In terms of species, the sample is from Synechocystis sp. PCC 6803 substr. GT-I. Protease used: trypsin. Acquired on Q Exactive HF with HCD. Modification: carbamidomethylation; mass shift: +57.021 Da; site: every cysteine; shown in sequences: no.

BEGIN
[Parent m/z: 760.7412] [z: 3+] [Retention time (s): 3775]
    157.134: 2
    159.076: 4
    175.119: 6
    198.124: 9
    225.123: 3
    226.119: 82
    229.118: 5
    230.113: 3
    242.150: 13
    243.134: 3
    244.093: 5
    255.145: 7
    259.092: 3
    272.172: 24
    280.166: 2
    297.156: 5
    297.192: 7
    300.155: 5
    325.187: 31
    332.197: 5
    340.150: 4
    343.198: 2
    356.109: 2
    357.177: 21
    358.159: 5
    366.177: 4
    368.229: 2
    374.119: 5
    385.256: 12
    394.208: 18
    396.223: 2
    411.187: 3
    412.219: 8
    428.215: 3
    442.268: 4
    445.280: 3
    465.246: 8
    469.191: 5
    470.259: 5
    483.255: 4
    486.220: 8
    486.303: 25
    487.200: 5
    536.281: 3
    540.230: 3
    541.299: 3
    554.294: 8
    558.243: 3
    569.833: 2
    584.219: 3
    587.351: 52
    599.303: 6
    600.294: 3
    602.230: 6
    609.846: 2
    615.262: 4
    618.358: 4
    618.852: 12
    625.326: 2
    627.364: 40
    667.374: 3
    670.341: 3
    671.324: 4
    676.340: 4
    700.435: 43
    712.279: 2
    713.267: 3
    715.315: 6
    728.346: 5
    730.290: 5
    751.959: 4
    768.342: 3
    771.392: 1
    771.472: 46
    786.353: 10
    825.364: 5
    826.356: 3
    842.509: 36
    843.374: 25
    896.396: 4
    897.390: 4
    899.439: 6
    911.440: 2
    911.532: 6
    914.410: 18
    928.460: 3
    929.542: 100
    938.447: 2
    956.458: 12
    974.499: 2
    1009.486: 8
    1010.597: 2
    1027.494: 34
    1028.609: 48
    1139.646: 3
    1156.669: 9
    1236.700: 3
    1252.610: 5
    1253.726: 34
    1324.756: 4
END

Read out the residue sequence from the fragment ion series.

The precursor appears at m/z 760.7412 with charge 3+; its neutral mass is 2279.202 Da.

Series: y; read from: C-terminus; start: water plus a proton (19.018):
y1 175.119: +156.101 = R
y2 272.172: +97.053 = P
y3 385.256: +113.084 = L/I
y4 486.303: +101.047 = T
y5 587.351: +101.048 = T
y6 700.435: +113.084 = L/I
y7 771.472: +71.037 = A
y8 842.509: +71.037 = A
y9 929.542: +87.033 = S
y10 1028.609: +99.067 = V
y11 1156.669: +128.060 = Q
y12 1253.726: +97.057 = P
y13 1324.756: +71.030 = A
Last y ion to MH+: 955.45 = unidentified residues

Take a proton (1.007) as the start and read the b series from the N-terminus:
b2 242.150: +241.143 = possibly L/I + Q (order not shown)
b3 357.177: +115.027 = D
b4 470.259: +113.082 = L/I
b5 599.303: +129.044 = E
b6 728.346: +129.043 = E
b7 843.374: +115.028 = D
b8 956.458: +113.084 = L/I
b9 1027.494: +71.036 = A
b11 1252.610: +225.116 = possibly P + Q (order not shown)

Partial sequence: [241.143 Da]DLEEDLAPQVSAALTTLPR. I and L are not distinguished.

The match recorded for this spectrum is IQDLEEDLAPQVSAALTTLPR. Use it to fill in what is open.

- IQ: calculated 241.143, observed 241.143
Its calculated mass is 2279.201 Da, and the precursor gives 2279.202.

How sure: 99%
Explained peaks:
| m/z | ion |
|---|---|
| 159.076 | SA internal |
| 175.119 | y(1)+ |
| 198.124 | PQ-CO internal |
| 225.123 | b(2)-NH3+ |
| 226.119 | PQ internal |
| 229.118 | DL internal |
| 230.113 | SAA internal |
| 242.150 | b(2)+ |
| 243.134 | LE internal |
| 244.093 | QD internal |
| 255.145 | y(2)-NH3+ |
| 259.092 | EE internal |
| 272.172 | y(2)+ |
| 297.156 | APQ internal |
| 300.155 | DLA internal |
| 325.187 | PQV internal |
| 340.150 | b(3)-NH3+ |
| 343.198 | SAAL internal |
| 356.109 | EED-H2O internal |
| 357.177 | b(3)+ |
| 358.159 | DLE internal |
| 368.229 | y(3)-NH3+ |
| 374.119 | EED internal |
| 385.256 | y(3)+ |
| 396.223 | APQV internal |
| 412.219 | PQVS internal |
| 442.268 | a(4)+ |
| 470.259 | b(4)+ |
| 483.255 | PQVSA internal |
| 486.220 | QDLE internal |
| 486.303 | y(4)+ |
| 487.200 | DLEE internal |
| 554.294 | PQVSAA internal |
| 569.833 | y(11)-H2O++ |
| 587.351 | y(5)+ |
| 599.303 | b(5)+ |
| 618.358 | y(12)-H2O++ |
| 618.852 | y(12)-NH3++ |
| 627.364 | y(12)++ |
| 700.435 | y(6)+ |
| 728.346 | b(6)+ |
| 771.472 | y(7)+ |
| 825.364 | b(7)-H2O+ |
| 842.509 | y(8)+ |
| 843.374 | b(7)+ |
| 911.532 | y(9)-H2O+ |
| 928.460 | a(8)+ |
| 929.542 | y(9)+ |
| 938.447 | b(8)-H2O+ |
| 956.458 | b(8)+ |
| 1009.486 | b(9)-H2O+ |
| 1010.597 | y(10)-H2O+ |
| 1027.494 | b(9)+ |
| 1028.609 | y(10)+ |
| 1139.646 | y(11)-NH3+ |
| 1156.669 | y(11)+ |
| 1236.700 | y(12)-NH3+ |
| 1252.610 | b(11)+ |
| 1253.726 | y(12)+ |
| 1324.756 | y(13)+ |